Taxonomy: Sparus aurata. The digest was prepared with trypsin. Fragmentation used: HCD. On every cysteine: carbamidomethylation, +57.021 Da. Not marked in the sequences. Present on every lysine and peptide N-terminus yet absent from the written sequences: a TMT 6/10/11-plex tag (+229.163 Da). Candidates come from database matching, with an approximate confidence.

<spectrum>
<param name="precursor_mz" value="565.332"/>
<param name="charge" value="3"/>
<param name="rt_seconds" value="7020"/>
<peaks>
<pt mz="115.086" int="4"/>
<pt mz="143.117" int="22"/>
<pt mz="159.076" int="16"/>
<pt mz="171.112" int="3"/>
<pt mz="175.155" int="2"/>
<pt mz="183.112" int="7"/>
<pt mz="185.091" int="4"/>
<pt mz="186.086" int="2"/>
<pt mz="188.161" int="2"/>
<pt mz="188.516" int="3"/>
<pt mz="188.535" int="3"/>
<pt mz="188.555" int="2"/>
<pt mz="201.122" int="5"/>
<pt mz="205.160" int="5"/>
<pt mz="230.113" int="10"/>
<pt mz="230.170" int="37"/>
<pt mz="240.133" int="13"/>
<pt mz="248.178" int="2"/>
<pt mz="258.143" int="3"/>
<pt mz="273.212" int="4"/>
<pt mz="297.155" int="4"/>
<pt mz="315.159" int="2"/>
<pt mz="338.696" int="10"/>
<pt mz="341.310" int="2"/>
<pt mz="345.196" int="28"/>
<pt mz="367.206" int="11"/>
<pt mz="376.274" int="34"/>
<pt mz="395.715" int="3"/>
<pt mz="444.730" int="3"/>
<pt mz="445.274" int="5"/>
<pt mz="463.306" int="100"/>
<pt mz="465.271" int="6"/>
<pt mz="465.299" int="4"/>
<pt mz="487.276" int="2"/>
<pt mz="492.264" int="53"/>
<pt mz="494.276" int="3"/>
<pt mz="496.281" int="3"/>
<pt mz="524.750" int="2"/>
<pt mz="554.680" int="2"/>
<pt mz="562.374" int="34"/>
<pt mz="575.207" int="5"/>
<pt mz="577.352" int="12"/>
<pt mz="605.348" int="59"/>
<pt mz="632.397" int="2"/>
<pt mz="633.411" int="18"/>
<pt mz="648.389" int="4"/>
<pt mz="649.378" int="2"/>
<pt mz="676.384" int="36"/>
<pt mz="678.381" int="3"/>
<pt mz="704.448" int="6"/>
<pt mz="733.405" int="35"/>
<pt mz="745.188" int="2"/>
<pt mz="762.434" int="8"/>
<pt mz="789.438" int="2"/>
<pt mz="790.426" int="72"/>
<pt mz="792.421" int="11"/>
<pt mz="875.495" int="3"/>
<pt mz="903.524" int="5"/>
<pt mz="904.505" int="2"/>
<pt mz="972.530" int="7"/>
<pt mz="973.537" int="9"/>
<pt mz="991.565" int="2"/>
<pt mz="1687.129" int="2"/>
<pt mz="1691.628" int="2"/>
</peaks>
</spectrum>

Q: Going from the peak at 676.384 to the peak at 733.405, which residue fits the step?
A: Gap of 57.021 observed, consistent with residue mass 57.021 for glycine (G).

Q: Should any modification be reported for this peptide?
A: No, none.

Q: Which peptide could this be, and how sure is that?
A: DFLAGGISAAVSK - near certain, 99%

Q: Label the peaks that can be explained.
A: 376.274 -> y1 +K; 463.306 -> y2 +S; 562.374 -> y3 +V; 633.411 -> y4 +A; 704.448 -> y5 +A; 345.196 -> b1 +D; 492.264 -> b2 +F; 605.348 -> b3 +L; 676.384 -> b4 +A; 733.405 -> b5 +G; 790.426 -> b6 +G; 972.530 -> b8-H2O; 577.352 -> a3; 648.389 -> a4; 762.434 -> a6; 143.117 -> int GI-CO; 159.076 -> int SA; 171.112 -> int GI; 183.112 -> int IS-H2O; 186.086 -> int AGG; 201.122 -> int IS; 230.113 -> int SAA; 240.133 -> int GIS-H2O; 258.143 -> int GIS; 230.170 -> whole tag

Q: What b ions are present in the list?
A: b1, b2, b3, b4, b5 and b6.

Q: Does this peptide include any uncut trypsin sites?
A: Zero missed sites.

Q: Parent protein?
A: ADP/ATP translocase (si:dkey-251i10.1, A0A671YVT8), residues 11 to 23; it is shared, with other genes numbering 1.

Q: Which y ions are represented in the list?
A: y1, y2, y3, y4 and y5.